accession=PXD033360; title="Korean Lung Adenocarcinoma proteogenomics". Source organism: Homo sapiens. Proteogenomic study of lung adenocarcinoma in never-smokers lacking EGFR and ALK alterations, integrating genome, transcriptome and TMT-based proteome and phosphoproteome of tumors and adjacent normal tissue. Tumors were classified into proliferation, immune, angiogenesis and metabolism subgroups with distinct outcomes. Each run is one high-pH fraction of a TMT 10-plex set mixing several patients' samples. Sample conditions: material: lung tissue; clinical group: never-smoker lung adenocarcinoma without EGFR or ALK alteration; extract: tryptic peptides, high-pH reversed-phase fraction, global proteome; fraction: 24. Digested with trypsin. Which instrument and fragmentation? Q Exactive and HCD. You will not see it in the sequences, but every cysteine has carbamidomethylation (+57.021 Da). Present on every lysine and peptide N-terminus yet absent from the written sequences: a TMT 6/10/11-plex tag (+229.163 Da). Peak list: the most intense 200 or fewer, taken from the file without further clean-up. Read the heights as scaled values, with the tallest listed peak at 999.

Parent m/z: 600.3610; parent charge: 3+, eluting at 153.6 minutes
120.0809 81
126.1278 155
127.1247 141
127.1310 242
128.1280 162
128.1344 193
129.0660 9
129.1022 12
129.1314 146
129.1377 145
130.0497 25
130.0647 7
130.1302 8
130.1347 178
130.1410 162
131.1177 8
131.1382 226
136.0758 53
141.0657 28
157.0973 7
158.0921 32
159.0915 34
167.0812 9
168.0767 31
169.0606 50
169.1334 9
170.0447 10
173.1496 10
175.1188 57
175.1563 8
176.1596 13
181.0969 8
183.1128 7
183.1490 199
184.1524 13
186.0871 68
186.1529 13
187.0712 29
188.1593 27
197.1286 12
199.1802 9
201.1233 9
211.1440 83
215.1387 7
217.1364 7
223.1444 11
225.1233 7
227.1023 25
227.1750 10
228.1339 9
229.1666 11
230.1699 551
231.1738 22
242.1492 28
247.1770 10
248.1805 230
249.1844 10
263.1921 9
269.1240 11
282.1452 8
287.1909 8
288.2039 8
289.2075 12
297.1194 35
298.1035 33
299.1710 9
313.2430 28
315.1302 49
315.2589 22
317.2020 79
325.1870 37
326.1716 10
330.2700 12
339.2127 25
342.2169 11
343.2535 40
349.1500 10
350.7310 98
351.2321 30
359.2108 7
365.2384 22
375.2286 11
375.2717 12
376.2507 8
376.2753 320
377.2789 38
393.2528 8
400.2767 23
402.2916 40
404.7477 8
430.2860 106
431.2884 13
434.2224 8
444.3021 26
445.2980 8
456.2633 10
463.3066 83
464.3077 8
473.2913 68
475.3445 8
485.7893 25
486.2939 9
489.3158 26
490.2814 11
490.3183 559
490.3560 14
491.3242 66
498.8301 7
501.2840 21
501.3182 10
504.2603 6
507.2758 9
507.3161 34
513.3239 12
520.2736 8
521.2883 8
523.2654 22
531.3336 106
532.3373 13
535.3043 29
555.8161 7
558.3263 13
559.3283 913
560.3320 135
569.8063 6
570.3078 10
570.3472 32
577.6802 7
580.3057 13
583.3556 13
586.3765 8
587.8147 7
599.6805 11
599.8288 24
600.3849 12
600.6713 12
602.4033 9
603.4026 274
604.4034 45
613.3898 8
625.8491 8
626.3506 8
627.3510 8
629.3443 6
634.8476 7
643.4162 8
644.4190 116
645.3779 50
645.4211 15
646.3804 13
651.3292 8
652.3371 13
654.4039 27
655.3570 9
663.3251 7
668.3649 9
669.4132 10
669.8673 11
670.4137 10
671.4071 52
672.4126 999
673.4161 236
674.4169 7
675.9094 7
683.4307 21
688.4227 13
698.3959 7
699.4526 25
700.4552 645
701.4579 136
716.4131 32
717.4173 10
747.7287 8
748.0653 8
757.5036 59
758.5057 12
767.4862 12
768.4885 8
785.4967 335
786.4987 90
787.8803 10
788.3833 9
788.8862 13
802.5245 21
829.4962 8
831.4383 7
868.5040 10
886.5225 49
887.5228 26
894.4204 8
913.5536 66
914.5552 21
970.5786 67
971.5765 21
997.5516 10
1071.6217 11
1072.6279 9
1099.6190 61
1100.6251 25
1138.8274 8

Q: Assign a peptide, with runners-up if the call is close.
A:
* SLELIQGEPLNK | 0.99

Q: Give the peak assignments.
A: reporter (126.1278), reporter (127.1247), reporter (127.1310), reporter (128.1280), reporter (128.1344), reporter (129.1314), reporter (129.1377), reporter (130.1302), reporter (130.1347), reporter (130.1410), reporter (131.1382), int QG-CO (158.0921), int GE-H2O (169.0606), int PL-CO (183.1490), int PL-CO iso1 (184.1524), int QG (186.0871), int GE (187.0712), int LI-CO (199.1802), int PL (211.1440), int EP (227.1023), int LI (227.1750), int LN (228.1339), whole tag (230.1699), whole tag iso1 (231.1738), int IQ (242.1492), a1 (289.2075), int QGE-H2O (297.1194), int IQG (299.1710), int QGE (315.1302), b1 (317.2020), int PLN (325.1870), y4-NH3++ (342.2169), y4++ (350.7310), y4++ iso1 (351.2321), y1 (376.2753), y1 iso1 (377.2789), a2 (402.2916), b2 (430.2860), b2 iso1 (431.2884), y2-NH3 (473.2913), y2 (490.3183), y2 iso1 (491.3242), a3 (531.3336), a3 iso1 (532.3373), y8-NH3++ (555.8161), b3 (559.3283), b3 iso1 (560.3320), y3-NH3 (586.3765), y3 (603.4026), y3 iso1 (604.4034), a4 (644.4190), a4 iso1 (645.4211), b4-H2O (654.4039), b4 (672.4126), b4 iso1 (673.4161), b4 iso2 (674.4169), y4-NH3 (683.4307), y4 (700.4552), y4 iso1 (701.4579), a5 (757.5036), a5 iso1 (758.5057), b5-H2O (767.4862), b5-H2O iso1 (768.4885), b5 (785.4967), b5 iso1 (786.4987), y5 (829.4962), y6-H2O (868.5040), y6 (886.5225), y6 iso1 (887.5228), b6 (913.5536), b6 iso1 (914.5552), b7 (970.5786), b7 iso1 (971.5765), y7-NH3 (997.5516), a8 (1071.6217), a8 iso1 (1072.6279), b8 (1099.6190), b8 iso1 (1100.6251)

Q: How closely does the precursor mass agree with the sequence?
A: Calculation gives m/z 600.3608, hence an error of +0.3 ppm.

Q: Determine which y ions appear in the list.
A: y1, y2, y3, y4, y5 and y6.